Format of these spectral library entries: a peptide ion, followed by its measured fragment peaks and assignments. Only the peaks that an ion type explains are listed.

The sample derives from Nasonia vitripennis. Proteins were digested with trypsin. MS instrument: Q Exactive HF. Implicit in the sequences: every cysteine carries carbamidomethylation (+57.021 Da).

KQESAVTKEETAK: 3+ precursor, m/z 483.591
mz[101.108] = 31 a1
mz[129.102] = 999 y1-H2O
mz[130.086] = 193 y1-NH3
mz[147.113] = 264 y1
mz[218.151] = 41 y2
mz[230.150] = 42 TK internal
mz[239.150] = 40 b2-H2O
mz[240.134] = 89 b2-NH3
mz[257.159] = 36 b2
mz[319.198] = 84 y3
mz[353.195] = 37 y6 2+
mz[359.191] = 23 TKE internal
mz[369.179] = 35 b3-NH3
mz[394.708] = 24 y7-H2O 2+
mz[403.720] = 144 y7 2+
mz[448.244] = 79 y4
mz[453.243] = 27 y8 2+
mz[456.210] = 24 b4-NH3
mz[477.589] = 29 p-H2O 3+
mz[477.915] = 217 p-NH3 3+
mz[526.267] = 30 b5-H2O
mz[527.251] = 35 b5-NH3
mz[532.293] = 31 y10 2+
mz[544.272] = 236 b5
mz[559.275] = 103 y5-H2O
mz[577.282] = 279 y5
mz[587.804] = 32 y11-H2O 2+
mz[596.807] = 104 y11 2+
mz[626.317] = 41 b6-NH3
mz[643.341] = 154 b6
mz[651.829] = 181 b12 2+
mz[652.326] = 233 y12-NH3 2+
mz[660.833] = 143 y12 2+
mz[705.376] = 194 y6
mz[726.383] = 29 b7-H2O
mz[744.394] = 43 b7
mz[806.427] = 298 y7
mz[905.493] = 36 y8
mz[1063.559] = 30 y10
ID confidence: 0.99

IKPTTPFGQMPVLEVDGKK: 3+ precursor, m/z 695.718
mz[147.112] = 84 y1
mz[169.133] = 156 PV-CO internal
mz[171.112] = 45 PT-CO internal
mz[181.097] = 82 PT-H2O internal
mz[186.087] = 42 GQ internal
mz[186.124] = 57 GK internal
mz[197.128] = 120 PV internal
mz[199.107] = 54 PT internal
mz[217.134] = 81 PF-CO internal
mz[242.186] = 161 b2
mz[245.128] = 43 PF internal
mz[282.145] = 160 PTT-H2O internal
mz[300.154] = 58 PTT internal
mz[332.228] = 147 y3
mz[338.182] = 47 y6 2+
mz[447.255] = 93 y4
mz[492.790] = 241 y9 2+
mz[546.325] = 120 y5
mz[558.305] = 56 y10 2+
mz[561.248] = 54 PFGQM internal
mz[653.348] = 63 PVLEVD internal
mz[675.366] = 179 y6
mz[764.398] = 47 y14-NH3 2+
mz[772.908] = 230 y14 2+
mz[788.450] = 323 y7
mz[814.429] = 107 y15-H2O 2+
mz[823.436] = 123 y15 2+
mz[887.525] = 134 y8
mz[913.467] = 52 y17-H2O 2+
mz[922.485] = 262 y17 2+
mz[970.535] = 182 b9
mz[984.570] = 999 y9
mz[1101.570] = 105 b10
mz[1115.610] = 173 y10
mz[1300.682] = 88 y12
mz[1544.809] = 135 y14
ID confidence: 0.99

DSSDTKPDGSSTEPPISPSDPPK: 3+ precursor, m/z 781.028
mz[175.071] = 65 a2
mz[203.066] = 70 b2
mz[244.165] = 87 y2
mz[341.217] = 999 y3
mz[395.228] = 51 PPIS internal
mz[506.171] = 129 b5
mz[517.778] = 668 y10 2+
mz[597.287] = 85 PISPSD internal
mz[640.331] = 125 y6
mz[727.366] = 163 y7
mz[846.355] = 58 b8
mz[937.497] = 322 y9
mz[1034.551] = 662 y10
mz[1059.428] = 55 b11-H2O
mz[1077.441] = 49 b11
mz[1160.477] = 66 b12-H2O
mz[1289.517] = 91 b13-H2O
mz[1307.522] = 308 b13
ID confidence: 0.99

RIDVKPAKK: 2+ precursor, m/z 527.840
mz[84.081] = 553 imm K-NH3
mz[86.097] = 22 imm L/I
mz[101.108] = 88 imm K
mz[129.102] = 999 y1-H2O
mz[130.086] = 45 y1-NH3
mz[147.113] = 154 y1
mz[275.208] = 59 y2
mz[297.193] = 45 KPA internal
mz[355.223] = 18 b6 2+
mz[385.219] = 124 b3
mz[390.740] = 16 b7 2+
mz[443.296] = 81 y4
mz[446.276] = 39 b8-NH3 2+
mz[454.787] = 465 b8 2+
mz[518.828] = 215 p-H2O 2+
mz[519.323] = 119 p-NH3 2+
mz[612.382] = 118 b5
mz[670.459] = 42 y6
mz[752.481] = 38 a7
mz[780.468] = 89 b7
mz[908.561] = 40 b8
ID confidence: 0.99

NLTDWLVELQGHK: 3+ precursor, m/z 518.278
mz[110.071] = 129 imm H
mz[129.102] = 196 y1-H2O
mz[130.086] = 108 y1-NH3
mz[147.113] = 184 y1
mz[159.091] = 763 imm W
mz[200.139] = 999 a2
mz[228.134] = 213 b2
mz[284.171] = 109 y2
mz[341.194] = 204 y3
mz[403.159] = 306 TDW internal
mz[452.222] = 116 y4-NH3
mz[469.250] = 179 y4
mz[516.241] = 125 LTDW internal
mz[555.309] = 124 y9 2+
mz[565.310] = 95 y5-NH3
mz[582.334] = 294 y5
mz[663.343] = 126 y11 2+
mz[693.364] = 165 y6-H2O
mz[711.377] = 664 y6
mz[810.445] = 701 y7
mz[923.530] = 354 y8
ID confidence: 0.99